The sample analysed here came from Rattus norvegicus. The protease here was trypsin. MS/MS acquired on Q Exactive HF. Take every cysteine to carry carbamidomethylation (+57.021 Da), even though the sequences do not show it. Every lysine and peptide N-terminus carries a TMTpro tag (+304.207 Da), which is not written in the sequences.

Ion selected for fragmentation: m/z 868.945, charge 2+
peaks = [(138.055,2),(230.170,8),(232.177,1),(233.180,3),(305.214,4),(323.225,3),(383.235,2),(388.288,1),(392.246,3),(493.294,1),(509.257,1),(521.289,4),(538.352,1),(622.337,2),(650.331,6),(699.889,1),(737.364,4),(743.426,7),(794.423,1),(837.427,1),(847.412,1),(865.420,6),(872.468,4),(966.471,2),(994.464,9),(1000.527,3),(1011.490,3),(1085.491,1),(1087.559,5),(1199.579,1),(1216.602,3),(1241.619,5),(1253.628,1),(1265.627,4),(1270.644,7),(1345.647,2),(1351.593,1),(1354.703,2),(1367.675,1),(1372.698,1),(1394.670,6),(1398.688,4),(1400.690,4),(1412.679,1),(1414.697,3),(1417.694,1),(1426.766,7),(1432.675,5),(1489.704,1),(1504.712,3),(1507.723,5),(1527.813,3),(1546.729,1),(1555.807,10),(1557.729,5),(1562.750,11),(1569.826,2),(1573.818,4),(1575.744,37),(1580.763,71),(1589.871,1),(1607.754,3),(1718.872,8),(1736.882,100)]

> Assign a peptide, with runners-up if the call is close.
SEESQEKEY (0.99)

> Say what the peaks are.
1736.88 (prec), 1555.81 (b8), 994.46 (b6), 743.43 (y3), 1426.77 (b7), 865.42 (b5), 650.33 (b3), 1087.56 (y6), 872.47 (y4), 305.21 (tag ion), 737.36 (b4), 521.29 (b2), 392.25 (b1), 1527.81 (a8), 1216.60 (y7), 1000.53 (y5), 1345.65 (y8), 966.47 (a6), 622.34 (a3), 1199.58 (y7-NH3), 847.41 (b5-H2O), 837.43 (a5), 493.29 (a2)

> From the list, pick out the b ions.
b1, b2, b3, b4, b5, b6, b7 and b8.

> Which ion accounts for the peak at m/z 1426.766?
It is b7 at m/z 1426.766: the first 7 residues (SEESQEK), charge 1+.

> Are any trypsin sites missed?
The sequence shows 1: after K7.